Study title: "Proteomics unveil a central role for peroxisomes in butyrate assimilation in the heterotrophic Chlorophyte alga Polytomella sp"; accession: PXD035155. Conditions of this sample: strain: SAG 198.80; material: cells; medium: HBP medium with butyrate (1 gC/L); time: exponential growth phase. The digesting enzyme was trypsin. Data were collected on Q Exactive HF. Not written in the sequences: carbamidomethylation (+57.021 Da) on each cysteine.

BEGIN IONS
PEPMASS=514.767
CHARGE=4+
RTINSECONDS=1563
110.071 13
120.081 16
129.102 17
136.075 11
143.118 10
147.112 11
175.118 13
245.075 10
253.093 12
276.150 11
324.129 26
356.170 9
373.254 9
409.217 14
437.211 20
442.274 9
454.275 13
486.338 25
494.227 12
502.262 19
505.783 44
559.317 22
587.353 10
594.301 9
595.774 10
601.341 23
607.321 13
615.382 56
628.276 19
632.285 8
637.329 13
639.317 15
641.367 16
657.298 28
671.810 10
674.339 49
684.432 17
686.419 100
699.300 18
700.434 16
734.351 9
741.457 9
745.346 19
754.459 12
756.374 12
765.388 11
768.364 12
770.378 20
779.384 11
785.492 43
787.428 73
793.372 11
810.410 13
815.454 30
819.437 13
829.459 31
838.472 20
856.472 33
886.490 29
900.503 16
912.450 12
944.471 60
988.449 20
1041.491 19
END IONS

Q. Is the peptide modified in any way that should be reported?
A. None.

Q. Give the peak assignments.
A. 110.071 immonium H, 120.081 immonium F, 129.102 y1-H2O, 136.075 immonium Y, 147.112 y1, 324.129 internal ADH, 356.170 internal FHA, 409.217 a4, 437.211 b4, 454.275 y4, 594.301 y10^2+, 601.341 y5, 607.321 b6, 637.329 b17^3+, 671.810 b12^2+, 770.378 b7, 793.372 b14-NH3^2+, 810.410 y14^2+, 829.459 y7, 944.471 y8

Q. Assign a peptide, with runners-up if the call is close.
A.
1) LADHIGYVDKDDIFHAVK (very high, 99%)

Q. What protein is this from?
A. assimilatory sulfite reductase (ferredoxin) (PPAR00522_LOCUS3157, A0A7S0UMK6, Polytomella parva), residues 326 to 343.

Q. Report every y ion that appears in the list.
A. y1, y4, y5, y7, y8, y10 and y14.